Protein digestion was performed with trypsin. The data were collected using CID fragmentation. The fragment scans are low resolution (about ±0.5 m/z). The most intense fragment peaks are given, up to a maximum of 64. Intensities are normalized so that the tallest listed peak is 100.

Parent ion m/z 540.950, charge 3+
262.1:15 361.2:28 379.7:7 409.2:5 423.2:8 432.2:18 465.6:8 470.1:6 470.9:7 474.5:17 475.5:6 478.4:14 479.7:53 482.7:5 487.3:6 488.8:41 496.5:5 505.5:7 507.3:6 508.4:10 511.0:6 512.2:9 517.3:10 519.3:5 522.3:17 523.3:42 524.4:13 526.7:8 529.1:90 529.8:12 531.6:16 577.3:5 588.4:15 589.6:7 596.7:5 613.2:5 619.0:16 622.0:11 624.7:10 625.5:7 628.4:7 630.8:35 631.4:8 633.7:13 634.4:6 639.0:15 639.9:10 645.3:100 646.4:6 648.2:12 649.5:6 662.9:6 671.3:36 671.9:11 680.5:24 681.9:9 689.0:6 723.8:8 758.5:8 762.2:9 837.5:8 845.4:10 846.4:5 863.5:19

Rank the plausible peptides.
FNSDLANTLGNLVSR
Estimated confidence: 99%

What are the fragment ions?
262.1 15 y2 or b2
361.2 28 y3
379.7 7 y7^2
409.2 5 ?
423.2 8 b8-18^2
432.2 18 b8^2
465.6 8 ?
470.1 6 ?
470.9 7 ?
474.5 17 ?
475.5 6 ?
478.4 14 ?
479.7 53 b9-18^2
482.7 5 ?
487.3 6 y9^2
488.8 41 b9^2
496.5 5 ?
505.5 7 ?
507.3 6 ?
508.4 10 b10-18^2
511.0 6 ?
512.2 9 ?
517.3 10 b10^2
519.3 5 ?
522.3 17 ?
523.3 42 y10^2
524.4 13 ?
526.7 8 ?
529.1 90 ?
529.8 12 ?
531.6 16 ?
577.3 5 b5
588.4 15 y5
589.6 7 ?
596.7 5 ?
613.2 5 ?
619.0 16 ?
622.0 11 b12-18^2
624.7 10 ?
625.5 7 ?
628.4 7 ?
630.8 35 b12^2
631.4 8 ?
633.7 13 ?
634.4 6 ?
639.0 15 ?
639.9 10 ?
645.3 100 y6
646.4 6 y6 isotope
648.2 12 b6
649.5 6 ?
662.9 6 ?
671.3 36 b13-18^2 or y13-18^2
671.9 11 ?
680.5 24 b13^2 or y13^2
681.9 9 ?
689.0 6 ?
723.8 8 ?
758.5 8 y7
762.2 9 ?
837.5 8 ?
845.4 10 b8-18
846.4 5 b8-18 isotope
863.5 19 b8

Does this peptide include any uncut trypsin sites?
It has none.

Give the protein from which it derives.
Methionine--tRNA ligase (metG, A0A1M5ZXV0, Butyrivibrio fibrisolvens), residues 350 to 364.

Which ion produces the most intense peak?
The ion y6 gives the peak at m/z 645.3; it corresponds to the last 6 residues (GNLVSR), charge 1+.